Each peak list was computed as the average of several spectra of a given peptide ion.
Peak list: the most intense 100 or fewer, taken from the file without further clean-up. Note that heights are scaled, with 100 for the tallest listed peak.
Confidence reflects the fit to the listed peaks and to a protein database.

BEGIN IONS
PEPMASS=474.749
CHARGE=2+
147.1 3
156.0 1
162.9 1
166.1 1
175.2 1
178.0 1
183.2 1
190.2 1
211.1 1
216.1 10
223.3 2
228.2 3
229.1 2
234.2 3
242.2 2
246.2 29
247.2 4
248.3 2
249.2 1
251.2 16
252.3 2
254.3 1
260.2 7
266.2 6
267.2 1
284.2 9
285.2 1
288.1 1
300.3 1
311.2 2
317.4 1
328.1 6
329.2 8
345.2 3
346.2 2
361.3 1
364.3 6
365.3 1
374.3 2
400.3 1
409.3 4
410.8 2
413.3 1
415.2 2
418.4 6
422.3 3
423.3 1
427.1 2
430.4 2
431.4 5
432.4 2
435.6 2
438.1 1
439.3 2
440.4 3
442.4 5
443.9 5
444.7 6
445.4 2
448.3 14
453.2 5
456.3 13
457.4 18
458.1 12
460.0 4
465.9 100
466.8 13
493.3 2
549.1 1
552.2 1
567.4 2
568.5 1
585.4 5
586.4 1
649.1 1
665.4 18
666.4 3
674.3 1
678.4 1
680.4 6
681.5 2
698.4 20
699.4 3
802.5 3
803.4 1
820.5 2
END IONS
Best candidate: LHIEGDHK [99%]
PTMs: none
Formula: C41H65N13O13
Monoisotopic mass: 947.4825 Da
Intensity explained: 51%
Bond coverage: 6 of 7
Residues whose order the peaks leave open: G5-D6
Fragment matches: 147.1 is y1, 284.2 is y2, 456.3 is y4, 585.4 is y5, 698.4 is y6, 418.4 is y7++, 251.2 is b2, 364.3 is b3, 493.3 is b4, 665.4 is b6, 802.5 is b7, 266.2 is y2-H2O, 439.3 is y4-NH3, 567.4 is y5-H2O, 680.4 is y6-H2O, 465.9 is parent-H2O++, 365.3 is b3 M+1, 568.5 is y5-H2O M+1, 586.4 is y5 M+1, 666.4 is b6 M+1, 681.5 is y6-H2O M+1, 699.4 is y6 M+1, 803.4 is b7 M+1

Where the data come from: The sample comes from Gallus gallus. Dissociation method: CID. Fragment masses are of low resolution, good to about 0.5 m/z.